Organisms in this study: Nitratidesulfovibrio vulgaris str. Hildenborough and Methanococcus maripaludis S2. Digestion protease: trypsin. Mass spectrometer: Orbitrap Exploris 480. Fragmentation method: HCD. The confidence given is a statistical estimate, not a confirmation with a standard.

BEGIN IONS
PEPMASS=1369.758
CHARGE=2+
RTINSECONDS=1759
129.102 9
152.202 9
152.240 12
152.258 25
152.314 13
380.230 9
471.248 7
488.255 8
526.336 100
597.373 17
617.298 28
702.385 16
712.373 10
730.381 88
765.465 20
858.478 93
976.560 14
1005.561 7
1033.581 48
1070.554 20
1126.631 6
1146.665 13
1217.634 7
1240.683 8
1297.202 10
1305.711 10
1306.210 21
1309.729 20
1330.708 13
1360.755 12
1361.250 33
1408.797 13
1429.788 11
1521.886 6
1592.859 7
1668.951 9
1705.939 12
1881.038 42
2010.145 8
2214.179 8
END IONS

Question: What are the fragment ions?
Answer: y1-H2O 129.102, int PGPK 380.230, int VEEI 471.248, b4 488.255, y5 526.336, y6 597.373, b5 617.298, a6 702.385, b6-H2O 712.373, b6 730.381, y8 765.465, b7 858.478, y10 976.560, y11 1033.581, b9 1070.554, y12 1146.665, b10 1217.634, y24-NH3^2+ 1297.202, y24^2+ 1305.711, y24^2+ 13C 1306.210, y13 1309.729, b11 1330.708, precursor-H2O^2+ 1360.755, precursor-NH3^2+ 1361.250, y14 1408.797, b12 1429.788, y15 1521.886, y16 1668.951, b14 1705.939, y18 1881.038

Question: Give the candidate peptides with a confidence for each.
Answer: KMVEEIKPDFIVYIGPNPAAPGPKK [99%]

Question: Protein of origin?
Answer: F420-dependent methylenetetrahydromethanopterin dehydrogenase (mtd, Q6M099, Methanococcus maripaludis), residues 54 to 78.